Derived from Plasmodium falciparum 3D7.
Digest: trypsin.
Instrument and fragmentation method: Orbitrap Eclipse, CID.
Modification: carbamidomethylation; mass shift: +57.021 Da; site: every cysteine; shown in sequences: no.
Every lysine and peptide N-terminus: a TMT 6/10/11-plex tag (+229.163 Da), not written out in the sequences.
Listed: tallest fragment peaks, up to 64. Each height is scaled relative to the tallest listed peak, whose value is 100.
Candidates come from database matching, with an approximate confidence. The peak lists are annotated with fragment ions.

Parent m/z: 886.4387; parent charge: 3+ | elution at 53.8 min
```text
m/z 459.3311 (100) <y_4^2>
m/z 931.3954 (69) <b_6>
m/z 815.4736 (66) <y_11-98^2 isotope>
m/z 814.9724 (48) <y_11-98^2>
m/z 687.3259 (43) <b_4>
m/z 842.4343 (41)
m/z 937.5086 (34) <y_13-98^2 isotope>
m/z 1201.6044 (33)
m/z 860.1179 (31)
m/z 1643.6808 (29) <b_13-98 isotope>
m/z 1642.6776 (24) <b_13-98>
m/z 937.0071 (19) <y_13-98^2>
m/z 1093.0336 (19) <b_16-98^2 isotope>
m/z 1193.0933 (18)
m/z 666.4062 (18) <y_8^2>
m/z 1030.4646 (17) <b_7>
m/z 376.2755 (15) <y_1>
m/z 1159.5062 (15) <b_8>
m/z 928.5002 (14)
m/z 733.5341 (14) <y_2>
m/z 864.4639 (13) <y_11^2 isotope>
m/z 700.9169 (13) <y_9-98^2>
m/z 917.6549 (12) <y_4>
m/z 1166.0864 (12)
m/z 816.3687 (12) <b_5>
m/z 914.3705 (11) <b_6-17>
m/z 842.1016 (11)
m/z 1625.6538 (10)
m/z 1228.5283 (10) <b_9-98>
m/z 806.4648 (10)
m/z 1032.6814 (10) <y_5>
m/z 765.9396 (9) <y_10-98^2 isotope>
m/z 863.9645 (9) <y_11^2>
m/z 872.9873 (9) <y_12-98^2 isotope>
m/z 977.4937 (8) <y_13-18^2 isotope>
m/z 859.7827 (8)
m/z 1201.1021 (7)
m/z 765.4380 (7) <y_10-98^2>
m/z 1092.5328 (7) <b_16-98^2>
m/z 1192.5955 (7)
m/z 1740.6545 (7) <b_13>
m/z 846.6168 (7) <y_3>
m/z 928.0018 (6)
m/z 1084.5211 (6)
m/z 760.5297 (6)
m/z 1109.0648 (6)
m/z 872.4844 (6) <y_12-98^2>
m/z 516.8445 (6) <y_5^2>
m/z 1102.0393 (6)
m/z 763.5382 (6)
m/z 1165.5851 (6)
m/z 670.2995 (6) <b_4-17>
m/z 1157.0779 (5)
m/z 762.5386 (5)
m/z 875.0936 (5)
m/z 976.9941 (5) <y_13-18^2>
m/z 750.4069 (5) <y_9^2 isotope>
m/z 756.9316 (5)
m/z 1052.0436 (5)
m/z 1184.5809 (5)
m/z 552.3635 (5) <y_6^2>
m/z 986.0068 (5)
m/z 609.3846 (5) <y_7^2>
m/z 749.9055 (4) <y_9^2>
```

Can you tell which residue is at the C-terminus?
Lysine, K.

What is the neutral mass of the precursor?
Multiplying (m/z − 1.00728) by 3 gives a neutral mass of 2656.294 Da.

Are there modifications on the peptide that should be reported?
Yes, the following: phosphorylation on S9.

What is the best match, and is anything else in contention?
NNNDEDVES(+79.97)NNADALKK
Match confidence: 99%

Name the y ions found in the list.
y1, y2, y3, y4, y5, y6, y7, y8, y9 and y11.

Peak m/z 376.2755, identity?
The signal at m/z 376.2755 is annotated y_1: the last residue (K), charge 1+.